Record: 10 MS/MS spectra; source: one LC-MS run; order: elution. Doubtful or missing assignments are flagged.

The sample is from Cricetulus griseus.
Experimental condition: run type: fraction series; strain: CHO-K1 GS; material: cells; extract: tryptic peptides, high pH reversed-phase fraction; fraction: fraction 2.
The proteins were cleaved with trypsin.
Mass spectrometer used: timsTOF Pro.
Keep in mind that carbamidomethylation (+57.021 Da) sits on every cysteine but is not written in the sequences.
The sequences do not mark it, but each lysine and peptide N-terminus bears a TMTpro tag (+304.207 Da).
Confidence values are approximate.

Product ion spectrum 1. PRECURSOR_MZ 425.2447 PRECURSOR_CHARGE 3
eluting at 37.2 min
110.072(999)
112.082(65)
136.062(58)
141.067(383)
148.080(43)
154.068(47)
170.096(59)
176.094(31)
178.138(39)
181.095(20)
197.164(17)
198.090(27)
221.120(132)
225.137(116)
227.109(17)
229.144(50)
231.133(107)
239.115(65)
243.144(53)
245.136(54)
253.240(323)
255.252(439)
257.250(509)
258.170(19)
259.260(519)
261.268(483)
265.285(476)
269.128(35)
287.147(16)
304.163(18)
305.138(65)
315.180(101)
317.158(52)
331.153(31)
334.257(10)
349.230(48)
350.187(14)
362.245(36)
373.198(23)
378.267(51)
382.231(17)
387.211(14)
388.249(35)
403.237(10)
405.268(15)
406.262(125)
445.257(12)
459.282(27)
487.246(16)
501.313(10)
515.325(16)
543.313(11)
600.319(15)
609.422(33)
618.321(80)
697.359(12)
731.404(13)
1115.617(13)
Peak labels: 304.163 [y2]; 403.237 [y3]; 618.321 [y6]; 731.404 [y7]; 406.262 [b1]; 543.313 [b2]; 600.319 [y6-H2O]; 378.267 [a1]; 515.325 [a2]; 110.072 [imm(H)]
Proposed peptide: THLGTGVER - 98%
Modifications: only the fixed ones
Backbone bonds with an ion: 5 of 8

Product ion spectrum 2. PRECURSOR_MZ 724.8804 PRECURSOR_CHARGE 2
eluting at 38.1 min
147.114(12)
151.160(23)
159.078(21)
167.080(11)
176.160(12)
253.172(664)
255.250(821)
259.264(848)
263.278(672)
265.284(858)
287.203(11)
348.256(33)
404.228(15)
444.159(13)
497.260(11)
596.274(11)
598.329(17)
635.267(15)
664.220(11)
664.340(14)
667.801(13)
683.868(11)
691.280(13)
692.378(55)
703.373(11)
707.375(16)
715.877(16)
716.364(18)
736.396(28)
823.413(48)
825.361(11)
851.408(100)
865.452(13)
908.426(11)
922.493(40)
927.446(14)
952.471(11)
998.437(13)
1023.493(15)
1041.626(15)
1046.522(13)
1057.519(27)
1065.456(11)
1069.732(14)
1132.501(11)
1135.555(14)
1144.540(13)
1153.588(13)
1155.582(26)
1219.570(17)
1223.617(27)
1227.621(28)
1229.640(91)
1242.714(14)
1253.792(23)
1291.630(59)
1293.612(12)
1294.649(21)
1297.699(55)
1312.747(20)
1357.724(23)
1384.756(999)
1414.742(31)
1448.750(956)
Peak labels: 1057.519 [y7]; 851.408 [b6]; 998.437 [b7]; 823.413 [a6]; 715.877 [precursor-H2O 2+]; 716.364 [precursor-NH3 2+]; 1448.750 [precursor]
Proposed peptide: SAGESDM[+15.9949]K - 90%
Modifications: oxidation on M7
Backbone bonds with an ion: 3 of 7
Species: Cricetulus griseus

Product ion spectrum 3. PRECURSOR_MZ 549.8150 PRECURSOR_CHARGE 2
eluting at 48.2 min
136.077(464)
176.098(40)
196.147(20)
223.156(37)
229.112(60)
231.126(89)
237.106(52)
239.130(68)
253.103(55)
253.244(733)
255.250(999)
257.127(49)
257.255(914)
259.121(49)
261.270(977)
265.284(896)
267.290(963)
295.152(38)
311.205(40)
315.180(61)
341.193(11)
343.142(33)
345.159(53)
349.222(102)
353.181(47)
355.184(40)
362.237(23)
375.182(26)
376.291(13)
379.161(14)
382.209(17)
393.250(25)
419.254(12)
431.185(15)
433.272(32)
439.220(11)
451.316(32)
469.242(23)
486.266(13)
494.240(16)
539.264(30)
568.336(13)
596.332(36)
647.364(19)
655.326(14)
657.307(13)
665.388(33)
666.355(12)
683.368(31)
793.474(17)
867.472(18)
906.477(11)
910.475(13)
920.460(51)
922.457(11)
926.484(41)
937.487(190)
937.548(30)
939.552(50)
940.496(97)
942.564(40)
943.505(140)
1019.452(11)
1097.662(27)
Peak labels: 666.355 [y5]; 362.237 [b1]; 433.272 [b2]; 596.332 [b3]; 683.368 [b4]; 486.266 [y4-NH3]; 568.336 [a3]; 136.077 [imm(Y)]
Proposed peptide: GAYSQIR - 90%
Modifications: only the fixed ones
Backbone bonds with an ion: 4 of 6

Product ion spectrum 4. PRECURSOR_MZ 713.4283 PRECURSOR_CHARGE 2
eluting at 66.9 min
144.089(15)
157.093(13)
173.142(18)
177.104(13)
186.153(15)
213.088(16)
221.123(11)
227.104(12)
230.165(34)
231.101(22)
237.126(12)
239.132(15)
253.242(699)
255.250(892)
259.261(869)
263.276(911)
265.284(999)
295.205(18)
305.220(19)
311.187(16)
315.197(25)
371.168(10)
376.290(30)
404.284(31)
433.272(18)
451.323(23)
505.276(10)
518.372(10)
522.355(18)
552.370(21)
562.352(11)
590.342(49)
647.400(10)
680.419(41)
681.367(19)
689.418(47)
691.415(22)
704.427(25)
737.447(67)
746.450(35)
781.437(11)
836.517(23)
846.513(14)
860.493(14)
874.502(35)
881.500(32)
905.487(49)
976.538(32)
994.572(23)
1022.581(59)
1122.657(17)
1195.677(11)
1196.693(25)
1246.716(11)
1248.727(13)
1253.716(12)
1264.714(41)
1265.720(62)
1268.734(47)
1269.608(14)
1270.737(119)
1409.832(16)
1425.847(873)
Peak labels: 451.323 [y1]; 552.370 [y2]; 680.419 [y3]; 737.447 [y4]; 836.517 [y5]; 1022.581 [y7]; 404.284 [b1]; 590.342 [b3]; 689.418 [b4]; 746.450 [b5]; 874.502 [b6]; 376.290 [a1]; 562.352 [a3]; 704.427 [precursor-H2O 2+]
Proposed peptide: VGEVGQTK - 90%
Modifications: only the fixed ones
Backbone bonds with an ion: 6 of 7
Species: Cricetulus griseus

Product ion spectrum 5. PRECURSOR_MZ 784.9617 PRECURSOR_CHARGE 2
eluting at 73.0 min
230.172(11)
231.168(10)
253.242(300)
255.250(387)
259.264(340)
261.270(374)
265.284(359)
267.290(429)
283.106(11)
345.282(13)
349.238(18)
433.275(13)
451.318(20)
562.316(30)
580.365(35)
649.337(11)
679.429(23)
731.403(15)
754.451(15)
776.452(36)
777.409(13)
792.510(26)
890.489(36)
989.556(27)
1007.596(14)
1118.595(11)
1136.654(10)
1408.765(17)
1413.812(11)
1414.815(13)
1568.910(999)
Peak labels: 451.318 [y1]; 580.365 [y2]; 679.429 [y3]; 792.510 [y4]; 1007.596 [y6]; 1136.654 [y7]; 433.275 [b1]; 562.316 [b2]; 649.337 [b3]; 777.409 [b4]; 890.489 [b5]; 989.556 [b6]; 1118.595 [b7]; 776.452 [precursor-NH3 2+]; 1568.910 [precursor]
Proposed peptide: QESQLVEK - 90%
Modifications: only the fixed ones
Backbone bonds with an ion: 7 of 7

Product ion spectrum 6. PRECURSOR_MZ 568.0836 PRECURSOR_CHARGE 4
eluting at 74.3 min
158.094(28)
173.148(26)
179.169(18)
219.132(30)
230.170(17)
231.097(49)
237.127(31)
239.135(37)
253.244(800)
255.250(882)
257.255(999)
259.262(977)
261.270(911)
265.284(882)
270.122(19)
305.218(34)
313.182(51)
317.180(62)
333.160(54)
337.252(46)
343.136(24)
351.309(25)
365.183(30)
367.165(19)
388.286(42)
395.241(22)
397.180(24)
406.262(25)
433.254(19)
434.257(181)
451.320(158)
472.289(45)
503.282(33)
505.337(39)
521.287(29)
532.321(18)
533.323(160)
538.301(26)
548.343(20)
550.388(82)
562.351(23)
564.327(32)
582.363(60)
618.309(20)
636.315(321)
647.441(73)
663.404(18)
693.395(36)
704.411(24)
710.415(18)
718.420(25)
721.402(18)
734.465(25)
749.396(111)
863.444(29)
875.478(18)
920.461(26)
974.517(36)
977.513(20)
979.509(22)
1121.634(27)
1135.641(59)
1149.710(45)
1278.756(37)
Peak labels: 451.320 [y1]; 550.388 [y2]; 647.441 [y3]; 434.257 [b1]; 533.323 [b2]; 1149.710 [b5]; 1278.756 [b6]; 406.262 [a1]
Proposed peptide: EVPSKEEQSPVK - 90%
Modifications: only the fixed ones
Backbone bonds with an ion: 7 of 11
Probably co-isolated: ESDLNGAQMK, charge 3, m/z 567.64; its peaks: 521.287 [b2]; 582.363 [y2]; 636.315 [b3]; 710.415 [y3]; 749.396 [b4]; 863.444 [b5]; 920.461 [b6]

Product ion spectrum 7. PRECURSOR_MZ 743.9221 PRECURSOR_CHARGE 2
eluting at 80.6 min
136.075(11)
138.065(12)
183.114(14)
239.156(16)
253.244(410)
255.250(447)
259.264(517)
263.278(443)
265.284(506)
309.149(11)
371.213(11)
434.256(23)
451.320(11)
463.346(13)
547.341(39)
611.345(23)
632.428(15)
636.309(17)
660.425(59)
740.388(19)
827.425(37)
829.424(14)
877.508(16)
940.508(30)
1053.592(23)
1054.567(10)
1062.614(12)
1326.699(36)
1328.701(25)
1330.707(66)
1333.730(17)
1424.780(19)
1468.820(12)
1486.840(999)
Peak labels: 451.320 [y1]; 611.345 [y2]; 740.388 [y3]; 827.425 [y4]; 940.508 [y5]; 1053.592 [y6]; 434.256 [b1]; 547.341 [b2]; 660.425 [b3]; 632.428 [a3]; 1486.840 [precursor]
Proposed peptide: EIISECK - 90%
Modifications: only the fixed ones
Backbone bonds with an ion: 6 of 6

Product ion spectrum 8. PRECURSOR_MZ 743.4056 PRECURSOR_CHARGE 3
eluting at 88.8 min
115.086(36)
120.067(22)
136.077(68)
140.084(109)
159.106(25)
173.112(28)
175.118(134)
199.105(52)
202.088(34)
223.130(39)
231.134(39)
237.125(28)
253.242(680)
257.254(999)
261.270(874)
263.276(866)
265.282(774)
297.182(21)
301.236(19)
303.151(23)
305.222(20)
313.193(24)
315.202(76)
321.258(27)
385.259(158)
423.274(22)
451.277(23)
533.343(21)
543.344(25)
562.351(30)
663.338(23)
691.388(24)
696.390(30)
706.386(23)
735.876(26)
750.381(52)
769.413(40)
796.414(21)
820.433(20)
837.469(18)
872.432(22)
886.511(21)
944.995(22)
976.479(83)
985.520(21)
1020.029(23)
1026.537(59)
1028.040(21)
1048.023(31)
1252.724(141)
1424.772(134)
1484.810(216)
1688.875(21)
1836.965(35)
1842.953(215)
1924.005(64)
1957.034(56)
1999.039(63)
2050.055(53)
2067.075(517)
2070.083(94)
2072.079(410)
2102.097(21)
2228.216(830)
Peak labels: 175.118 [y1]; 385.259 [y3]; 663.338 [y5]; 750.381 [y6]; 976.479 [y8]; 769.413 [y10 2+]; 1836.965 [y13]; 562.351 [b3]; 691.388 [b4]; 820.433 [b5]; 1252.724 [b6]; 1957.034 [b12]; 696.390 [y9-NH3 2+]; 136.077 [imm(Y)]
Proposed peptide: SGLEEKPESYDIPR - 90%
Modifications: only the fixed ones
Backbone bonds with an ion: 10 of 13

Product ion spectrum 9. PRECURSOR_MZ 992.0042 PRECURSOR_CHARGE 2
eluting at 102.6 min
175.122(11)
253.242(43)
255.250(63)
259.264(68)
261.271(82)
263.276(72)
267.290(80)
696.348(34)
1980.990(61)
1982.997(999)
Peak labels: 175.122 [y1]; 696.348 [b3]; 1982.997 [precursor]
Proposed peptide: EFDPTVTDASLSGPSR - 60%; alternatively another sequence or form - 40%

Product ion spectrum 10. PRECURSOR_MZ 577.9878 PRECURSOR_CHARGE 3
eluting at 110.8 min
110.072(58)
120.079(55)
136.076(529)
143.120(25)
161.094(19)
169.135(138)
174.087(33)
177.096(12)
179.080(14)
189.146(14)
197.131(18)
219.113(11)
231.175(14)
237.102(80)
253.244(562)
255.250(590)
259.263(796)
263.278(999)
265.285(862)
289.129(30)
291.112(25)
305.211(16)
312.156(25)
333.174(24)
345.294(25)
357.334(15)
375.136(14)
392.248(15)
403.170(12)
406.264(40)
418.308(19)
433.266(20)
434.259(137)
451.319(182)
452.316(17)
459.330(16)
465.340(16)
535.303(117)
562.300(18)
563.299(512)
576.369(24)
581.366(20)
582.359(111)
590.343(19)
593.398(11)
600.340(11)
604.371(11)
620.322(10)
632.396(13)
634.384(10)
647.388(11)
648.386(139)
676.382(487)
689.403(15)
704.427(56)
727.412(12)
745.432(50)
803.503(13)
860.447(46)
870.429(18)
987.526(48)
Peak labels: 451.319 [y1]; 582.359 [y2]; 860.447 [y4]; 434.259 [b1]; 563.299 [b2]; 676.382 [b3]; 987.526 [b6]; 727.412 [y3-H2O]; 406.264 [a1]; 535.303 [a2]; 648.386 [a3]; 312.156 [internal PVD]; 136.076 [imm(Y)]; 305.211 [intact tag]
Proposed peptide: EEIPVDYMK - 99%
Modifications: only the fixed ones
Backbone bonds with an ion: 7 of 8